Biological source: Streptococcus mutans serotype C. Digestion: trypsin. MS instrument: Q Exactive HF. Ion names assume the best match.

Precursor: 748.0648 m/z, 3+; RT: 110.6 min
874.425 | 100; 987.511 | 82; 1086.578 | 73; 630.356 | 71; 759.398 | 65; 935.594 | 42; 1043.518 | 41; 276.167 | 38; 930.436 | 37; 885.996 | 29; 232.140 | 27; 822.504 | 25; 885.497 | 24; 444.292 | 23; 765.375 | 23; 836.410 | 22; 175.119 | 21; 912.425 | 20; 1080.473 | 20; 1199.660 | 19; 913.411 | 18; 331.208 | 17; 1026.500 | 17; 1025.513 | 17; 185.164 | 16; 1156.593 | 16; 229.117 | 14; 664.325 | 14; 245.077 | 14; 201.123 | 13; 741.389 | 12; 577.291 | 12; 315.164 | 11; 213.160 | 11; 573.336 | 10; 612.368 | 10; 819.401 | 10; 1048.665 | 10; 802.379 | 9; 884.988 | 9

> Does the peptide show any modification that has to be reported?
No modification to report.

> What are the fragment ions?
y1+ 175.119
internal IV-CO 185.164
internal LD-CO 201.123
internal IV 213.160
internal LD 229.117
y2+ 232.140
internal DE 245.077
y3+ 331.208
y4+ 444.292
y5+ 573.336
y6+ 630.356
y7-H2O+ 741.389
y7+ 759.398
b8+ 802.379
y8+ 874.425
b9-H2O+ 912.425
b9-NH3+ 913.411
b9+ 930.436
y9+ 987.511
b10-H2O+ 1025.513
b10-NH3+ 1026.500
b10+ 1043.518
y10+ 1086.578
b11+ 1156.593
y11+ 1199.660

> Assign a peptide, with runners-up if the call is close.
  VGTIMNADQIIVLDEGEIVGR (confidence 0.98)
Probable co-eluting peptide: ALLKDAPLLILDEATSSVDTR/3 at m/z 747.75, with y2+ 276.167, y5+ 577.291, b6+ 612.368, y6+ 664.325, y7+ 765.375, b8+ 822.504, y8+ 836.410, b9+ 935.594, y10+ 1080.473